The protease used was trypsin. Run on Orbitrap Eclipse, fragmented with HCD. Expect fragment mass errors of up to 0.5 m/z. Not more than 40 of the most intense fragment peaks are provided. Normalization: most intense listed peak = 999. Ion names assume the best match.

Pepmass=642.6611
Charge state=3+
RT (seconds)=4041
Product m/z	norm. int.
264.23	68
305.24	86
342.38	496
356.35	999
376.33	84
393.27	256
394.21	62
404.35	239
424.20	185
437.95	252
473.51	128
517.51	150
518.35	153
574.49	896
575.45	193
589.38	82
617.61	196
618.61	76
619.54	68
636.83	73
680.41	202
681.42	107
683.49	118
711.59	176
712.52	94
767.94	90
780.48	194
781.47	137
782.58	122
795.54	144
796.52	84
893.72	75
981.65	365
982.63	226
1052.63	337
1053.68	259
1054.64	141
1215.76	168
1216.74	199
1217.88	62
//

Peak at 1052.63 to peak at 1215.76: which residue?
It works out to 163.13, which fits tyrosine (Y) (residue mass 163.06).

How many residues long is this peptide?
A total of 15 residues.

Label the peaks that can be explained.
393.27: y3+ +AFR | 680.41: y6+ +ATD | 795.54: y7+ +D | 981.65: y9+ +GE | 1052.63: y10+ +A | 1215.76: y11+ +Y | 404.35: b1+ +(+304.21)-V | 517.51: b2+ +I | 574.49: b3+ +G | 711.59: b4+ +H | 356.35: b4++ | 437.95: b5++ +Y | 473.51: b6++ +A | 683.49: a4+ | 305.24: y5++ or y2-NH3+ | 376.33: a1+ or y3-NH3+ | 636.83: precursor-H2O+++ | 394.21: y3+ iso1 | 575.45: b3+ iso1 | 681.42: y6+ iso1 | 712.52: b4+ iso1 | 796.52: y7+ iso1 | 982.63: y9+ iso1 | 1053.68: y10+ iso1

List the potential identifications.
(+304.21)-VIGHYAGEDATDAFR
Confidence in the match: 0.99

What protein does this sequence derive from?
Acyl-CoA 6-desaturase (FADS2, O95864), residues 59 to 73.

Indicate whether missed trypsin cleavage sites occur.
It has none.

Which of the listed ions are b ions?
b1, b2, b3, b4, b5 and b6.